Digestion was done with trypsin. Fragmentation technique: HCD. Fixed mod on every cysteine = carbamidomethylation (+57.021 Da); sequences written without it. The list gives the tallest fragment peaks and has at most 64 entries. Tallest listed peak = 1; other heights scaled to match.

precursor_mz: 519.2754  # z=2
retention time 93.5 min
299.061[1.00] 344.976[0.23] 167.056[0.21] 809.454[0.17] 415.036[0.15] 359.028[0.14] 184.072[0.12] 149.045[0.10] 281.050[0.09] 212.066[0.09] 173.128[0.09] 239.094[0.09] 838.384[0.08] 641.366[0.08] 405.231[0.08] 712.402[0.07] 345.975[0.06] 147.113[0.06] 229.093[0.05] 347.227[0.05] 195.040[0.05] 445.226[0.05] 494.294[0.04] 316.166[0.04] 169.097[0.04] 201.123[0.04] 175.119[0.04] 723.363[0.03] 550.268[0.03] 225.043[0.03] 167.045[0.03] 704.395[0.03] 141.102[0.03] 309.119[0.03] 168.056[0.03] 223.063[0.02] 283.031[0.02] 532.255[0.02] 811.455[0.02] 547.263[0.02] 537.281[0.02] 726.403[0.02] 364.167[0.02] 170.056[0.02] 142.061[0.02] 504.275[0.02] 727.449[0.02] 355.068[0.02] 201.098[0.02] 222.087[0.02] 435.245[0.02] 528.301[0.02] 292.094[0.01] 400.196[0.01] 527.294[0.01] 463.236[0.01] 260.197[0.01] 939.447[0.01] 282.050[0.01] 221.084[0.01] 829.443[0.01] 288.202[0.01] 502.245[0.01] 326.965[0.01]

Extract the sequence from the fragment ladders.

Precursor m/z = 519.2754, charge = 2+, neutral mass = 1036.536 Da.

Take water plus a proton (19.018) as the start and read the y series from the C-terminus:
y1 147.113: +128.095 = K
y2 260.197: +113.084 = L/I
y3 347.227: +87.030 = S
y4 494.294: +147.067 = F
y5 641.366: +147.072 = F
y6 712.402: +71.036 = A
y7 809.454: +97.052 = P
Beyond the last y ion, up to the whole peptide (MH+): 228.09 = a gap that may be M + P, or N + N (this step gives no order)

Combined: [228.09 Da]PAFFSLK. These steps give only the mass of each gap. Each L may be isoleucine.

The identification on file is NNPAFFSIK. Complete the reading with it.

NN weighs 228.086, for the gap of 228.09.
Whole peptide: calculated 1036.534 Da, measured 1036.536.

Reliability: secure
Labelled peaks: y1 147.11, a2 201.10, b2-NH3 212.07, b2 229.09, y2 260.20, b3-NH3 309.12, y3 347.23, y7++ 405.23, y4 494.29, y5 641.37, y6 712.40, y7 809.45